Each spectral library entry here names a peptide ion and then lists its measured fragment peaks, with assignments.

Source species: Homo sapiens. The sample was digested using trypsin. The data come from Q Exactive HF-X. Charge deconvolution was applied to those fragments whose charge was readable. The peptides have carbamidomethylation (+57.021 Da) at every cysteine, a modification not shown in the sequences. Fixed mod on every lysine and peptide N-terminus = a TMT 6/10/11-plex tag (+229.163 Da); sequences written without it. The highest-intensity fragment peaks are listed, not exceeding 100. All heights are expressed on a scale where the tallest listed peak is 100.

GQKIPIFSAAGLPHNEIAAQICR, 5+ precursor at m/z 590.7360
101.071[3] "immonium Q"
103.054[2]
110.072[12] "immonium H"
115.087[2] "internal-AA-CO"
120.081[44] "immonium F"
133.043[2] "immonium C(cam)"
136.076[9]
143.082[2] "internal-AA"
143.118[2]
158.093[2] "y1-NH3"
159.077[3] "internal-SA"
166.062[5]
175.120[8] "y1"
183.150[7] "internal-IP-CO"
194.132[3]
200.104[4] "internal-AQ"
207.114[2] "internal-FS-CO"
207.125[6] "internal-PH-CO"
211.145[3] "internal-IP"
217.098[4] "internal-FS-H2O"
230.171[23] "tag ion"
235.109[2] "internal-FS"
235.120[18] "internal-PH"
244.094[2] "internal-NE"
247.130[2]
248.182[5]
252.110[2] "internal-HN"
258.144[2]
263.140[5]
269.125[2]
287.135[4] "internal-SAAG"
301.245[10]
318.124[3] "y2-NH3"
329.240[35]
330.271[2]
334.162[4]
335.151[5] "y2"
349.163[4] "internal-PHN"
376.277[12]
386.258[2]
415.189[1]
415.251[1] "b2"
427.236[2]
442.800[2]
448.235[7] "y3"
478.206[6] "internal-PHNE"
489.362[3]
539.341[1]
558.284[2] "y4-H2O"
559.267[2] "y4-NH3"
576.294[5] "y4"
647.332[8] "y5"
664.352[3]
697.316[2]
708.344[2]
718.370[11] "y6"
735.390[4]
744.516[11] "a3"
772.510[64] "b3"
810.405[2]
831.453[7] "y7"
857.600[35] "a4"
885.595[100] "b4"
938.658[2]
954.653[2] "a5"
960.497[7] "y8"
980.510[1]
982.647[10] "b5"
1057.514[2] "y9-NH3"
1067.541[2]
1067.738[25] "a6"
1074.540[17] "y9"
1095.733[52] "b6"
1110.704[2]
1162.536[3]
1180.540[18]
1211.596[14] "y10"
1214.750[7]
1214.815[2]
1221.584[5]
1242.802[12] "b7"
1291.627[3] "y11-NH3"
1301.839[3] "a8"
1308.651[31] "y11"
1311.823[12] "b8-H2O"
1329.835[9] "b8"
1330.613[2]
1382.857[2] "b9-H2O"
1400.870[5] "b9"
1467.862[3]
1471.910[3] "b10"
1478.757[2] "y13"
1528.931[12] "b11"
1549.794[3] "y14"
1614.072[2]
1642.014[4] "b12"
1707.862[2] "y16"
1770.199[15]
1990.167[2] "b15"
2119.212[6] "b16"
ID confidence: secure

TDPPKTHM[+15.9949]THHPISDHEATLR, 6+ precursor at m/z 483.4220
102.055[14] "immonium E"
110.072[100] "immonium H"
112.087[2] "immonium R-NH3"
115.087[1]
120.081[3]
136.076[3]
155.082[1]
155.127[1]
156.124[1]
157.109[2] "y1-H2O"
157.126[2]
158.093[3] "y1-NH3"
162.103[1]
166.114[2]
173.150[3]
175.120[17] "y1"
183.150[11] "internal-PI-CO"
187.144[2]
192.645[3]
199.072[1]
211.119[2] "internal-TH-CO"
211.145[2] "internal-PI"
215.201[2]
215.210[2]
217.083[2]
230.171[38] "tag ion"
235.120[2] "internal-HP"
239.115[3] "internal-TH"
241.083[3]
241.171[2]
244.159[3]
247.131[1] "internal-HH-CO"
248.182[6]
261.638[2]
275.127[2] "internal-HH"
288.205[3] "y2"
313.245[2]
321.700[1]
330.271[3]
331.186[1]
331.219[4] "b1"
333.221[2]
374.262[3]
376.277[27]
386.262[4]
389.252[7] "y3"
446.246[46] "b2"
455.284[1]
460.290[14] "y4"
487.309[7]
504.291[2]
505.319[10]
541.633[2]
550.264[1] "internal-PISDH"
556.818[2]
569.326[6]
589.333[10] "y5"
616.353[1]
634.363[2]
678.391[6]
689.362[2]
706.385[10]
726.391[11] "y6"
762.484[3]
790.479[2] "internal-PPKTH"
798.423[2]
815.450[4]
825.405[5]
841.421[2] "y7"
843.446[6]
858.470[2]
910.442[2] "y8-H2O"
928.451[13] "y8"
990.516[2]
997.612[4] "b5"
1041.536[4] "y9"
1080.654[2] "b6-H2O"
1083.631[3]
1098.660[3] "b6"
1138.589[8] "y10"
1207.727[2] "a7"
1220.688[4]
1235.724[3] "b7"
1248.683[2]
1347.777[5]
1448.816[2]
1448.904[4]
1517.929[2]
1535.854[2]
1556.863[2] "b10-CH4SO"
1563.855[5]
1615.848[1]
1632.867[5]
1650.880[2]
1665.927[2]
1724.881[2]
1751.933[3]
1779.924[5]
1931.045[8]
1931.221[2]
ID confidence: secure